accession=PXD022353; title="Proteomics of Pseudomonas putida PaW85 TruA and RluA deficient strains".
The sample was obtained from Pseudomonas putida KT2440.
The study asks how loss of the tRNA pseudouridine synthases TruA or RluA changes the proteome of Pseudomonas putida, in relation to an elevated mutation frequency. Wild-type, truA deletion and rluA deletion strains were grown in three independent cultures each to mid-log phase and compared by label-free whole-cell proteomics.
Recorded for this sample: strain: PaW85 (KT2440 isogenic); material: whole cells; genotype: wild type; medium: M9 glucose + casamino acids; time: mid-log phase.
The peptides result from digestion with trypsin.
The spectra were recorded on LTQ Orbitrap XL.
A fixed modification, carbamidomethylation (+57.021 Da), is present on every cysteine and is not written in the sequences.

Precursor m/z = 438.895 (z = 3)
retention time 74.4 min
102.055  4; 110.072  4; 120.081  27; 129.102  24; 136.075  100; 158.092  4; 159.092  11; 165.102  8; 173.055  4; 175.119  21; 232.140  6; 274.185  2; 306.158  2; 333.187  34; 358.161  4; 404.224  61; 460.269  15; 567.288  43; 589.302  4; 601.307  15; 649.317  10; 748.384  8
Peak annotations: y1 at 175.119, y2 at 232.140, y3 at 333.187, y4 at 404.224, y5 at 567.288, b5 at 649.317, b6 at 748.384, y1-17 at 158.092, int VEE at 358.161, imm(E) at 102.055, imm(Y) at 136.075
Peptide candidates:
1. YKVEEVYATGR, 98%
Formula: C59H91N15O19
Bonds covered: 6 of 10
From protein: Uncharacterized protein (PP_3703, Q88GL8)
Position in protein: 52-62
Residues whose order the peaks leave open: Y1-E5